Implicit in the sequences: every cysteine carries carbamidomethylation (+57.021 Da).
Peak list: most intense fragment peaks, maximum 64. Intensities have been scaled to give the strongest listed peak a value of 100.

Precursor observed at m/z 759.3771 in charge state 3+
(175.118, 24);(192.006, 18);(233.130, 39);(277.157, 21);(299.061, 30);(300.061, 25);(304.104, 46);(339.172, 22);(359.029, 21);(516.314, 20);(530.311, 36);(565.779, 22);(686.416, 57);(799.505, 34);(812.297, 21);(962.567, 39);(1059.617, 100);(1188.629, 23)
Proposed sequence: YEEENFYLEPYLK[+42.0106]EVIR
Posterior probability: 90%
Close rivals: nothing close
Modified residues: acetylation on K13; Chemical formula: C107H154N22O33; Theoretical neutral mass: 2275.1049 Da; Precursor error: +2.0 ppm; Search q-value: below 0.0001; From protein: Cytochrome b-c1 complex subunit 7 (UQCRB, P14927); Organism: Homo sapiens; Precursor neutral mass: 2275.109 Da
Interpreted peaks:
(175.118, 24) "y1";(192.006, 18) "unknown";(233.130, 39) "unknown";(277.157, 21) "unknown";(299.061, 30) "unknown";(300.061, 25) "unknown";(304.104, 46) "unknown";(339.172, 22) "unknown";(359.029, 21) "unknown";(516.314, 20) "y4";(530.311, 36) "y8 2+";(565.779, 22) "unknown";(686.416, 57) "y5";(799.505, 34) "y6";(812.297, 21) "b6";(962.567, 39) "y7";(1059.617, 100) "y8";(1188.629, 23) "unknown"

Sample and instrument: In terms of species, the sample is from Homo sapiens. Sample conditions: strain: SGBS; material: differentiating adipocytes (cells); treatment: adipogenic differentiation; extract: acetyl-lysine immunoaffinity enriched peptides. Proteins were subjected to digestion with trypsin. MS instrument: Q Exactive HF.